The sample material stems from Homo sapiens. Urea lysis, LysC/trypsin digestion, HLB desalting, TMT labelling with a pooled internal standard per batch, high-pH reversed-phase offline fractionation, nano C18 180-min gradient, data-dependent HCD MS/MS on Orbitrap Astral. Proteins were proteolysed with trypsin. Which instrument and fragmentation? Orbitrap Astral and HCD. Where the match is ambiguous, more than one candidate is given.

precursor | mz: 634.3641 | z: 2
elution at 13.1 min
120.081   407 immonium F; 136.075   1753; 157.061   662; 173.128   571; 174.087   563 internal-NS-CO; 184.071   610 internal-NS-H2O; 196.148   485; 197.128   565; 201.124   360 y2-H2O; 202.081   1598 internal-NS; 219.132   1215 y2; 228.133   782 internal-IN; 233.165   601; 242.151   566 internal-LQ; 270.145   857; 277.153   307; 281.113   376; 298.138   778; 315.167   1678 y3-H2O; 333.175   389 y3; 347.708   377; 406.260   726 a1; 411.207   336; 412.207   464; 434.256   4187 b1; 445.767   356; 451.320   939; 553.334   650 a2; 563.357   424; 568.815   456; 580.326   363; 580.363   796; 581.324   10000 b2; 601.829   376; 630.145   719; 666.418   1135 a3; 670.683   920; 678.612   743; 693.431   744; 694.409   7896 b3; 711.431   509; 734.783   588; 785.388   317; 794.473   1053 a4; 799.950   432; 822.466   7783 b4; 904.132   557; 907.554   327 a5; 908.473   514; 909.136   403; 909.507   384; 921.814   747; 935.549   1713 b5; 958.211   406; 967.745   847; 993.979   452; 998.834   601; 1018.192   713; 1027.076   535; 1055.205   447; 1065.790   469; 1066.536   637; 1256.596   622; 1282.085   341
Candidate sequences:
  [TMTpro]-EFLQINSL, 99%
Modifications: a TMTpro tag on the N-terminus
Chemical formula: C52[13C]7H95N11[15N]2O17
Calculated mass: 1266.7144 Da
Matched intensity: 63%
Bonds covered: 6 of 7
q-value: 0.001
Observed mass: 1266.714 Da
Peptide ends: one end was not made by the enzyme